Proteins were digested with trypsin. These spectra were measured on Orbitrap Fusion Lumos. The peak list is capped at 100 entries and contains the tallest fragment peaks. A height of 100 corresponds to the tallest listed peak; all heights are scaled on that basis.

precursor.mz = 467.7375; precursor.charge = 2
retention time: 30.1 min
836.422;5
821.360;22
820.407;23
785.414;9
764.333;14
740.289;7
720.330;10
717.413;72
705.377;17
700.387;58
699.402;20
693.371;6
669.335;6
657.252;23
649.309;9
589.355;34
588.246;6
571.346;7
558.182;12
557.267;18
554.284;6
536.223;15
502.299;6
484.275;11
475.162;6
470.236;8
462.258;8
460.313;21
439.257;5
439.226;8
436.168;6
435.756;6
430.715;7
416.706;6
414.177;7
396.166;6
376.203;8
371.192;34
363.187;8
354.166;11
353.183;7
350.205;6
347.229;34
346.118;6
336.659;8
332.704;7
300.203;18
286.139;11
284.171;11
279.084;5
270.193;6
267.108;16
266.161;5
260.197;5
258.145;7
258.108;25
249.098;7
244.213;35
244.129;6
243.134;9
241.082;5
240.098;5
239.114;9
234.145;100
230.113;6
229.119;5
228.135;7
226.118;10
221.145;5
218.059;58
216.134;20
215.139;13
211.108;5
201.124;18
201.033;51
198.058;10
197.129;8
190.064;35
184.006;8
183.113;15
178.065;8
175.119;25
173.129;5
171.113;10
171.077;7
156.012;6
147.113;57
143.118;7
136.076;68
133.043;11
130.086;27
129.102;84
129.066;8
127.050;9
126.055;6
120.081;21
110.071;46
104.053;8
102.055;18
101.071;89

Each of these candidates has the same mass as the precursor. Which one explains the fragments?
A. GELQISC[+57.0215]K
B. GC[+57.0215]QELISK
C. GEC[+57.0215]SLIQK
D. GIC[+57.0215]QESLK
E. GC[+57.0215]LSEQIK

B, namely GC[+57.0215]QELISK.

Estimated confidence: 0.99
Marked peaks:
mz,ion
234.145,y2
101.071,Imm-Q
129.102,y1-H2O
717.413,y6
700.387,y6-NH3
218.059,b2
147.113,y1
190.064,a2
347.229,y3
589.355,y5
371.192,internal QEL
130.086,y1-NH3
460.313,y4
699.402,y6-H2O
216.134,y2-H2O
102.055,Imm-E
133.043,Imm-C(cam)
484.275,internal QELI
439.226,y7 2+
571.346,y5-H2O
353.183,internal QEL-H2O
430.715,y7-NH3 2+
475.162,b4
350.205,y6-H2O 2+
346.118,b3
588.246,b5